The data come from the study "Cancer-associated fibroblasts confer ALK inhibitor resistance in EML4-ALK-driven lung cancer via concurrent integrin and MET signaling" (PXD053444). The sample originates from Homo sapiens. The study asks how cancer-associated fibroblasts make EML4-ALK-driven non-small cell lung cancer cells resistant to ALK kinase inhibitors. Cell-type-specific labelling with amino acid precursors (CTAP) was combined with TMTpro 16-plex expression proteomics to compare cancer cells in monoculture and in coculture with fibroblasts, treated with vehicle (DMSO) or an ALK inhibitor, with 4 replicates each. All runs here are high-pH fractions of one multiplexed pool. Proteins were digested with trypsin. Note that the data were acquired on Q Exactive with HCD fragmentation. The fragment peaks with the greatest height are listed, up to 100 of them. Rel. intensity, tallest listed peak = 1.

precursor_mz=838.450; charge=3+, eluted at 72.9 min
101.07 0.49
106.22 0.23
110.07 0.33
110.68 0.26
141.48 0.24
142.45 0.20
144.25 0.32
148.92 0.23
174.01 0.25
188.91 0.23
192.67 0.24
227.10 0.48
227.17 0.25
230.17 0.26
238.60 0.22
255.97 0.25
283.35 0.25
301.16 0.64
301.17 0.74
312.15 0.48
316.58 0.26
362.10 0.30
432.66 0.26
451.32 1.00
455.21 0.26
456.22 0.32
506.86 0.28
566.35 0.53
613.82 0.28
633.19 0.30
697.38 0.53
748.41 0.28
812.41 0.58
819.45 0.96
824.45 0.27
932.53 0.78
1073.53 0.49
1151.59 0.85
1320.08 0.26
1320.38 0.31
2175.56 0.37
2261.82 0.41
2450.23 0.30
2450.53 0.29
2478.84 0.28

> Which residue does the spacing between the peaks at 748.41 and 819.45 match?
The difference is 71.04, which corresponds to alanine (A), residue mass 71.04.

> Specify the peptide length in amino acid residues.
Residue count: 17.

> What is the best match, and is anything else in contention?
1. (tmtpro)-SEVQAIIESTPELDMDK(tmtpro) (confidence 99%)

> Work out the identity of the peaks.
101.07 -> imm(Q); 362.10 -> int. DMD; 451.32 -> y1+; 455.21 -> int. PELD; 566.35 -> y2+; 697.38 -> y3+; 748.41 -> b4+; 812.41 -> y4+; 819.45 -> b5+; 932.53 -> b6+; 1151.59 -> y7+

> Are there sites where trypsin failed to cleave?
No, none.

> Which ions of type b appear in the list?
b4, b5 and b6.

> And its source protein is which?
C-Jun-amino-terminal kinase-interacting protein 4 (SPAG9, O60271), residues 339 to 355.